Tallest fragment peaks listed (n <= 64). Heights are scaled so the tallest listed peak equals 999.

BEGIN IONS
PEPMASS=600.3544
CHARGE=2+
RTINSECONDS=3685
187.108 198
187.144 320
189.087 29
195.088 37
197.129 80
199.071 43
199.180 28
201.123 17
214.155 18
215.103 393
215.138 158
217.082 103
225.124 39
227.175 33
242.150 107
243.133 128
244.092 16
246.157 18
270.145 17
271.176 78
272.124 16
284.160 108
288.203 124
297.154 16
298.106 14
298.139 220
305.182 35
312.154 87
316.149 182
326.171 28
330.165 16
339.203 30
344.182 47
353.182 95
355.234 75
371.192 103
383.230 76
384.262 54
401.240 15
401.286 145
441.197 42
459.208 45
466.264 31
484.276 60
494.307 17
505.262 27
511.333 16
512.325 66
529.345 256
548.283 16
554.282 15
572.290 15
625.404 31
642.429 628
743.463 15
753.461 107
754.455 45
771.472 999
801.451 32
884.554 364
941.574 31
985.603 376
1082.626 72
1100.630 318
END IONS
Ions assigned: y2+ 288.203 | y3+ 401.286 | y4+ 529.345 | y5+ 642.429 | y6+ 771.472 | y7+ 884.554 | y8+ 985.603 | y9+ 1100.630 | b2+ 215.103 | b3+ 316.149 | y2-NH3+ 271.176 | y3-NH3+ 384.262 | y4-H2O+ 511.333 | y5-NH3+ 625.404 | y6-H2O+ 753.461 | y9-H2O+ 1082.626 | b3-H2O+ 298.139 | a2+ 187.108 | internal TL-CO 187.144 | internal DT-CO 189.087 | internal TL-H2O 197.129 | internal DT-H2O 199.071 | internal LL-CO 199.180 | internal LQ-CO 214.155 | internal TL 215.138 | internal DT 217.082 | internal LE-H2O 225.124 | internal LL 227.175 | internal LQ 242.150 | internal LE 243.133 | internal DTL-H2O 312.154 | internal TLE-H2O 326.171 | internal DTL 330.165 | internal TLE 344.182 | internal ELQ-H2O 353.182 | internal LQL 355.234 | internal ELQ 371.192 | internal DTLE 459.208 | internal LELQ 484.276
ID: VDTLELQLLR
Probability correct: 0.99
Lower-ranked matches: n/a
Calculated mass: 1198.6921 Da | Precursor error: +1.8 ppm | Bonds covered: 8 of 9 | Source protein: Coiled-coil domain-containing protein 39 (LMXM_30_0230, E9B1H3) | Species: Leishmania mexicana | Precursor neutral mass: 1198.694 Da

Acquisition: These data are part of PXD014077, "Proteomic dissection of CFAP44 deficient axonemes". Organism of origin: Leishmania mexicana MHOM/GT/2001/U1103. The digestion used trypsin. Run on Q Exactive, fragmented with HCD.